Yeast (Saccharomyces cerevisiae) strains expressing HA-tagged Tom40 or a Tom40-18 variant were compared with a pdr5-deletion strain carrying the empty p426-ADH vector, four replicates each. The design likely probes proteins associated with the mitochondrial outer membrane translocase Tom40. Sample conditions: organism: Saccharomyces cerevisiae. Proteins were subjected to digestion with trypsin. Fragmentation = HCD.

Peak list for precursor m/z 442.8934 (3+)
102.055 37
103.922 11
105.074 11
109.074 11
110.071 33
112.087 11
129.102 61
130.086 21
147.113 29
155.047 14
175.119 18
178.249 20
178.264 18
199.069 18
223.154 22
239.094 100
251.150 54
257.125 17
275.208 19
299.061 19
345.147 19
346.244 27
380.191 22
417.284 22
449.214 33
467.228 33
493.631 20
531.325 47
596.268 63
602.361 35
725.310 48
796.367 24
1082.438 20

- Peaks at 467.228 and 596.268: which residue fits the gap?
  With a residue mass of 129.043, glutamate (E) matches the gap of 129.040.

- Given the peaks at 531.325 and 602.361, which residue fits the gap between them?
  The step is 71.036; alanine (A) has residue mass 71.037 and matches it.

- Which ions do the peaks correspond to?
  147.113 → y1
275.208 → y2
346.244 → y3
417.284 → y4
531.325 → y5
602.361 → y6
251.150 → b2
380.191 → b3
467.228 → b4
596.268 → b5
725.310 → b6
129.102 → y1-H2O
130.086 → y1-NH3
449.214 → b4-H2O
223.154 → a2
257.125 → internal ANA
102.055 → immonium E
110.071 → immonium H

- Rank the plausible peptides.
  * HLESEEANAAKK, probability 0.99

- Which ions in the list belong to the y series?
  y1, y2, y3, y4, y5 and y6.

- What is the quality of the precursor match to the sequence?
  Compared with the calculated m/z (442.8931), the error amounts to +0.6 ppm.